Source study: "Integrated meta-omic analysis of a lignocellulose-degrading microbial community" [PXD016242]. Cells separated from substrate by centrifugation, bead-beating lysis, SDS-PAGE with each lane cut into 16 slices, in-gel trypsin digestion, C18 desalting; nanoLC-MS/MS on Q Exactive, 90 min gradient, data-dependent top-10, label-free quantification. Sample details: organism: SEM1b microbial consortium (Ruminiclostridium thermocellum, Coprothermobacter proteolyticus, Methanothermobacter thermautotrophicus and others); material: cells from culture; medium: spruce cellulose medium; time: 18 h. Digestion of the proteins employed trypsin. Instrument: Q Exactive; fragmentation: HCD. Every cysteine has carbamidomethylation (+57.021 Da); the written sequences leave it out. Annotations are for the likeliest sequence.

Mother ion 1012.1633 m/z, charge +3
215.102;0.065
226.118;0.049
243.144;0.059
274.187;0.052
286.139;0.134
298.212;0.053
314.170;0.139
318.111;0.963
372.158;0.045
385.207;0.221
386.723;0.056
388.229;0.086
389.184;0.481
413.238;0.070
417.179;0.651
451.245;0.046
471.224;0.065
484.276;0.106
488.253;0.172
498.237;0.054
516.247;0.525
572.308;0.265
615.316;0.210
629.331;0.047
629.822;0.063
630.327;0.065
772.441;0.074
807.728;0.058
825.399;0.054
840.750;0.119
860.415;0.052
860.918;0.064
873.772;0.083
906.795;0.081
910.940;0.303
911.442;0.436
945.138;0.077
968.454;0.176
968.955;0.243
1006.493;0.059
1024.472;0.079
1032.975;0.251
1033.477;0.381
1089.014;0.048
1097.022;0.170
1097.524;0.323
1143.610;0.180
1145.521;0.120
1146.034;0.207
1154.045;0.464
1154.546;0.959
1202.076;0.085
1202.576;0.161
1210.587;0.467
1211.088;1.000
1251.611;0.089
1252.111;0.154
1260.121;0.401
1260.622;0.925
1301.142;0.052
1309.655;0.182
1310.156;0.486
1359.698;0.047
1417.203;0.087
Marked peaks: 274.19 (y2) | 388.23 (y3) | 772.44 (y6) | 386.72 (y6^2) | 451.25 (y7^2) | 1143.61 (y9) | 572.31 (y9^2) | 629.82 (y10^2) | 860.42 (y14^2) | 910.94 (y15^2) | 968.45 (y16^2) | 1032.98 (y17^2) | 1097.02 (y18^2) | 1154.05 (y19^2) | 1210.59 (y20^2) | 1260.12 (y21^2) | 1309.66 (y22^2) | 318.11 (b3) | 417.18 (b4) | 516.25 (b5) | 615.32 (b6) | 1145.52 (y19-NH3^2) | 1202.08 (y20-NH3^2) | 1251.61 (y21-NH3^2) | 1301.14 (y22-NH3^2) | 498.24 (b5-H2O) | 389.18 (a4) | 488.25 (a5) | 1006.49 (prec-NH3^3) | 215.10 (int. DV) | 243.14 (int. NK) | 286.14 (int. ADV) | 298.21 (int. VVV) | 314.17 (int. DVV) | 385.21 (int. ADVV) | 413.24 (int. DVVV) | 630.33 (y10^2 iso1) | 860.92 (y14^2 iso1) | 911.44 (y15^2 iso1) | 968.96 (y16^2 iso1) | 1033.48 (y17^2 iso1) | 1097.52 (y18^2 iso1) | 1154.55 (y19^2 iso1) | 1202.58 (y20-NH3^2 iso1) | 1211.09 (y20^2 iso1) | 1252.11 (y21-NH3^2 iso1) | 1260.62 (y21^2 iso1) | 1310.16 (y22^2 iso1)
Proposed peptide: MADVVVINKEDTANFEDIEEVRENVR
Confidence in the match: 0.99
Formula: C128H208N36O47S | Calculated mass: 3033.4713 Da | Error: -1.1 ppm | Bonds covered: 16 of 25 | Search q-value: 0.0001 | From protein: CobW/HypB/UreG nucleotide-binding domain-containing protein (COPRO5265_1089, B5Y9F3) | Neutral mass: 3033.468 Da